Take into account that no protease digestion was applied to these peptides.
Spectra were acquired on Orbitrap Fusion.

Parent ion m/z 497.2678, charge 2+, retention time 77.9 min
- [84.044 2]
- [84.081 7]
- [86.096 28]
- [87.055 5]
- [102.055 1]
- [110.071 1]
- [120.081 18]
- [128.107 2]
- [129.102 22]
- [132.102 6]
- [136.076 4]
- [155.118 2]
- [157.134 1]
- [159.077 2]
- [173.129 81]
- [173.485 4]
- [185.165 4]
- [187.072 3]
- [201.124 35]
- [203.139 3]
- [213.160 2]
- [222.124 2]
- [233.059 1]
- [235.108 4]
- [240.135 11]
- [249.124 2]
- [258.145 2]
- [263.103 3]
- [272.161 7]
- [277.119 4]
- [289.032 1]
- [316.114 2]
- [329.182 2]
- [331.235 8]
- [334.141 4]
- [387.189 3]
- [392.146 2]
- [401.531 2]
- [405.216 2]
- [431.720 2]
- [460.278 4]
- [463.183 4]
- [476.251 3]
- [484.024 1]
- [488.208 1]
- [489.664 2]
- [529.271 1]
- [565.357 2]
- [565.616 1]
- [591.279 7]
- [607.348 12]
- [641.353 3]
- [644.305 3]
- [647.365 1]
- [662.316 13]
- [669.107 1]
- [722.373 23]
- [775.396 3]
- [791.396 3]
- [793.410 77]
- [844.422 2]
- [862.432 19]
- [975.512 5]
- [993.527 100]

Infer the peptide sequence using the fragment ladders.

The precursor ion (m/z 497.2678, charge 2+) has a neutral mass of 992.521 Da.

Beginning at water plus a proton (19.018), read the y ions from the C-terminus:
y1 132.102: +113.084 = L/I
y2 203.139: +71.037 = A
y3 331.235: +128.096 = K
y4 460.278: +129.043 = E
y5 607.348: +147.070 = F
y6 722.373: +115.025 = D
y7 793.410: +71.037 = A
Between the last y ion and the whole peptide (MH+): 200.12 = a gap that could be L/I + S, or T + V

Start at 1.007 (a proton) and follow the b series from the N-terminus:
b2 201.124: +200.117 = a gap that could be L/I + S, or T + V
b3 272.161: +71.037 = A
b4 387.189: +115.028 = D
b ion 791.396: +404.207 = a gap of unknown composition
b ion 862.432: +71.036 = A
Step from the final b ion to the whole peptide (MH+ - H2O): 113.09 = L/I

Putting the steps together: {200.117}ADFEKAL. This is not a full sequence. Leu and Ile weigh the same, so both are written L.

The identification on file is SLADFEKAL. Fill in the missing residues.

200.117 Da is SL, whose residues add up to 200.116.
Its calculated mass is 992.518 Da, and the precursor gives 992.521.

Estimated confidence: 99%
Interpreted peaks: 84.044 imm(E-H2O) | 84.081 imm(K-NH3) | 86.096 imm(L/I) | 102.055 imm(E) | 120.081 imm(F) | 132.102 y1 | 159.077 int(AD-CO) | 173.129 a2 | 187.072 int(AD) | 201.124 b2 | 203.139 y2 | 235.108 int(DF-CO) | 240.135 int(EK-H2O) | 249.124 int(FE-CO) | 258.145 int(EK) | 263.103 int(DF) | 272.161 b3 | 277.119 int(FE) | 329.182 int(EKA) | 331.235 y3 | 334.141 int(ADF) | 387.189 b4 | 392.146 int(DFE) | 405.216 int(FEK) | 431.720 b8^2 | 460.278 y4 | 463.183 int(ADFE) | 476.251 int(FEKA) | 607.348 y5 | 722.373 y6 | 775.396 y7-H2O | 791.396 b7 | 793.410 y7 | 844.422 b8-H2O | 862.432 b8 | 993.527 precursor